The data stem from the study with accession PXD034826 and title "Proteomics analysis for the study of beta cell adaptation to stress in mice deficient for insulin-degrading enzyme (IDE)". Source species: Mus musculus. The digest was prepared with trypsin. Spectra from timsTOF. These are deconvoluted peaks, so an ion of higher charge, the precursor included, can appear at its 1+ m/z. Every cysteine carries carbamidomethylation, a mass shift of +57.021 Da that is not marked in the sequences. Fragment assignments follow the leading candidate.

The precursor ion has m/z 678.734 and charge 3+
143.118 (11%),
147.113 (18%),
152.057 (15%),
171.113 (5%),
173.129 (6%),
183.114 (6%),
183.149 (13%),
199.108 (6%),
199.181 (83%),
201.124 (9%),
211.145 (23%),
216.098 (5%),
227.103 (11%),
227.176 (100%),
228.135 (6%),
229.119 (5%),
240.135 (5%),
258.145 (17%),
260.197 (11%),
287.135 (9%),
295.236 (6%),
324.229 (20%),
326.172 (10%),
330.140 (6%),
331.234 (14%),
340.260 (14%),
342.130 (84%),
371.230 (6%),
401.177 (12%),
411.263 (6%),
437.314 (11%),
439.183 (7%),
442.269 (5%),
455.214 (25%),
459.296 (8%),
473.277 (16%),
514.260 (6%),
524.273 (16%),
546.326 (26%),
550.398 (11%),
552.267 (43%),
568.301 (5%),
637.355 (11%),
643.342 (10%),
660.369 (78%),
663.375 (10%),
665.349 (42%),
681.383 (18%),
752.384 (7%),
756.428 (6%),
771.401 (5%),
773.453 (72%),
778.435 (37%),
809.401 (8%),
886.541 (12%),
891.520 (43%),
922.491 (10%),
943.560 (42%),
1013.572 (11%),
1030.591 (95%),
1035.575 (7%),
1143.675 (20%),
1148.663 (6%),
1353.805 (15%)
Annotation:
143.118,int. GL-CO
147.113,y1
171.113,int. GL
173.129,int. IS-CO
183.114,int. IS-H2O
183.149,int. LP-CO
199.108,int. PE-CO
199.181,a2
201.124,int. IS
211.145,int. LP
216.098,int. SQ
227.103,int. PE
227.176,b2
228.135,int. LN
240.135,int. ISG-H2O
258.145,int. ISG
260.197,y2
287.135,int. SQA
324.229,int. LLP
326.172,int. DPL
330.140,int. NSQ
331.234,y3
340.260,b3
342.130,int. PED
371.230,int. LISG
401.177,int. NSQA
411.263,int. PLIS
437.314,b4
439.183,int. PEDP
442.269,y4-NH3
455.214,int. LPED
459.296,y4
546.326,y5
552.267,int. PEDPL
643.342,y6-NH3
660.369,y6
663.375,b6-H2O
665.349,int. PEDPLI
681.383,b6
756.428,y7-NH3
773.453,y7
778.435,b7
886.541,y8
891.520,b8
943.560,y9
1013.572,y10-NH3
1030.591,y10
1143.675,y11
1148.663,b11
1353.805,y13
Top hit: LLLPEDPLISGLLNSQALK (secure)
Modifications: none
Calculated mass: 2033.1772 Da
Intensity explained: 90%
Cleavages seen: 16 of 18
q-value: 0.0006
Protein: Fatty acid synthase (Fasn, P19096)
Protein positions: 1202-1220
Protein's organism: Mus musculus
Measured neutral mass: 2033.180 Da